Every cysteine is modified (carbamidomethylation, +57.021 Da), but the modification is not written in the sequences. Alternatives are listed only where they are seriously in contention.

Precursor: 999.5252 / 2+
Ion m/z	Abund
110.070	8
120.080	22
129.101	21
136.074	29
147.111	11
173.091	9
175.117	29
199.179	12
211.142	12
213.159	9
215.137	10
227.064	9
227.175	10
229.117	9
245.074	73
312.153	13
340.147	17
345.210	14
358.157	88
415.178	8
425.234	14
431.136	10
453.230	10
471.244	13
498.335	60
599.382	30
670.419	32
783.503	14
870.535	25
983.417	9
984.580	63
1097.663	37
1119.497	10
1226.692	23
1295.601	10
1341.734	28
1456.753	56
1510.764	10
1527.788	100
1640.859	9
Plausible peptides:
1. EDLIADDEINSLATPIIR - high, 99%
Modifications: none; Chemical formula: C86H144N22O32; Calculated mass: 1997.0317 Da; Precursor error: +2.1 ppm; Matched intensity: 82%; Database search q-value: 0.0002; Stretches of unproven order: E1-D2, P15-I17
Fragment assignments: 173.09: AT internal, 175.12: y1, 199.18: LI-CO internal, 211.14: PI internal, 227.06: b2-H2O, 227.18: LI internal, 229.12: DL internal, 245.07: b2, 340.15: b3-H2O, 358.16: b3, 415.18: IADD internal, 431.14: ADDE internal, 453.23: b4-H2O, 471.24: b4, 498.34: y4, 599.38: y5, 670.42: y6, 783.50: y7, 870.54: y8, 984.58: y9, 1097.66: y10, 1226.69: y11, 1341.73: y12, 1456.75: y13, 1510.76: y14-NH3, 1527.79: y14, 1640.86: y15

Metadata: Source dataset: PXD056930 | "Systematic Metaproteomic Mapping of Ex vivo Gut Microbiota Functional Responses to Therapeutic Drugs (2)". Conditions of this sample: organism: human gut metagenome; material: feces (ex vivo cultured gut microbiota). Cleaved with trypsin. The mass spectrometer used was Orbitrap Exploris 480, with HCD as the fragmentation method.